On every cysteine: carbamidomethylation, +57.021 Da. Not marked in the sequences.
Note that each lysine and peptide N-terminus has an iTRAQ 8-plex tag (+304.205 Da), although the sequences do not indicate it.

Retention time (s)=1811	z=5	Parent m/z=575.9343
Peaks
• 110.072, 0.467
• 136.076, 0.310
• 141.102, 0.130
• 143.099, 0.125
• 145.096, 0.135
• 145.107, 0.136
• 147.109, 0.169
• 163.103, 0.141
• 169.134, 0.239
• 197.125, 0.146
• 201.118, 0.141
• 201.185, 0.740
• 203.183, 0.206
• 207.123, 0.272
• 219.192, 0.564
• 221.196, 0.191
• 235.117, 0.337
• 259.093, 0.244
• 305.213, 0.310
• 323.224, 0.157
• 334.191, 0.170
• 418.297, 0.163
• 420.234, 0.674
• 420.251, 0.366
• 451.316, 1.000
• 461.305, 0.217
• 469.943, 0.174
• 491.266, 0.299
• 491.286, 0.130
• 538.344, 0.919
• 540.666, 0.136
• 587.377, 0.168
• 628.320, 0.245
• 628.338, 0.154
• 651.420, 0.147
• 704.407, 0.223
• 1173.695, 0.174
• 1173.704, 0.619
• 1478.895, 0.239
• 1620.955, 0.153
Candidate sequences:
#1 DAHLKPHVLPVFFDISK | confident, 99%
PTMs: only the fixed ones
Elemental formula: C115[13C]21H215N32[15N]3O32
Monoisotopic mass: 2874.6888 Da
Error: -18.6 ppm
Intensity explained: 57%
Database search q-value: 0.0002
Order not fixed by the main ion series: L4-K5, P6-H7, V8-L9, P10-D14
Fragment assignments: 110.07 = imm H | 169.13 = int(PV-CO) | 197.13 = int(PV) | 201.12 = int(IS) | 207.12 = int(PH-CO) | 235.12 = int(PH) | 305.21 = tag ion | 420.23 = b1 | 451.32 = y1 | 469.94 = b7 3+ | 491.27 = int(PVFF) | 491.29 = b2 | 538.34 = y2 | 540.67 = b9 3+ | 587.38 = b5 2+ | 628.34 = b3 | 651.42 = y3 | 704.41 = b7 2+ | 1173.70 = b5

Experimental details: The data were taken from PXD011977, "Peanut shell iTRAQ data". Organism: Arachis hypogaea. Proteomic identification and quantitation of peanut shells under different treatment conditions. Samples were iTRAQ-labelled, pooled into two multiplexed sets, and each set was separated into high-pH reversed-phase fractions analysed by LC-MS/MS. Sample details: run type: fraction series; material: shell; extract: high-pH reversed-phase peptide fraction; itraq channels: mixed treatment conditions. Enzyme: trypsin. Instrument = TripleTOF 5600.